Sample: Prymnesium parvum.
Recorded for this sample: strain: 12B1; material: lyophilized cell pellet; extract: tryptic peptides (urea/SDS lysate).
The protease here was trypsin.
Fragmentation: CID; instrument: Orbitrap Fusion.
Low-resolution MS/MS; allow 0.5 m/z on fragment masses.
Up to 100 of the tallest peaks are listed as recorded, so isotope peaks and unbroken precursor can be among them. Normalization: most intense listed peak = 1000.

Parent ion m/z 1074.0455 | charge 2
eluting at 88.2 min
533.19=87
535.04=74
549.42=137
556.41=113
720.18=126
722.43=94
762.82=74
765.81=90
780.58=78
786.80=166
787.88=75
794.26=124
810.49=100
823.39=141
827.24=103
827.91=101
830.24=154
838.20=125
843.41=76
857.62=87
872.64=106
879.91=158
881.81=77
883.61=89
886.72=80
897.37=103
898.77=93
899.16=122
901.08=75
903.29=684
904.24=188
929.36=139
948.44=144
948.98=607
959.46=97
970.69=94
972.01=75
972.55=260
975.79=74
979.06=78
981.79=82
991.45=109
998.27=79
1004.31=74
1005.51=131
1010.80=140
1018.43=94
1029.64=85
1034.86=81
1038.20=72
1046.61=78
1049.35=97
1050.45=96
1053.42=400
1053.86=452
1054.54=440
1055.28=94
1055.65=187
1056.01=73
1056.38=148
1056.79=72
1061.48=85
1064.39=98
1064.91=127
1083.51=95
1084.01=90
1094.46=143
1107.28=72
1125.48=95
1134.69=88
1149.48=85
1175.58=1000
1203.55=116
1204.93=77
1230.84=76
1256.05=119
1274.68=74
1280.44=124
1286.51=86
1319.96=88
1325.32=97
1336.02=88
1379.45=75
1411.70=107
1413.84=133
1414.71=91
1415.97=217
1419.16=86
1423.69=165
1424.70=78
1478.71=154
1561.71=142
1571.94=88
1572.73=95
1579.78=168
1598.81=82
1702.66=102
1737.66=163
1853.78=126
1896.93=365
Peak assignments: 794.26 y7, 1175.58 y11, 1274.68 y12 +V, 1478.71 y14 +GF, 1579.78 y15 +T, 1896.93 y18 +PGY, 948.98 y18 2+, 1005.51 y19 2+ +L, 972.55 b9, 1424.70 b14, 1061.48 y10-NH3, 1064.91 p-H2O 2+
Best hit: HLPGYTGFVPGVQAENIYGK [good]
Elemental formula: C100H147N25O28 | Calculated mass: 2146.0847 Da | Share of listed intensity explained: 23% | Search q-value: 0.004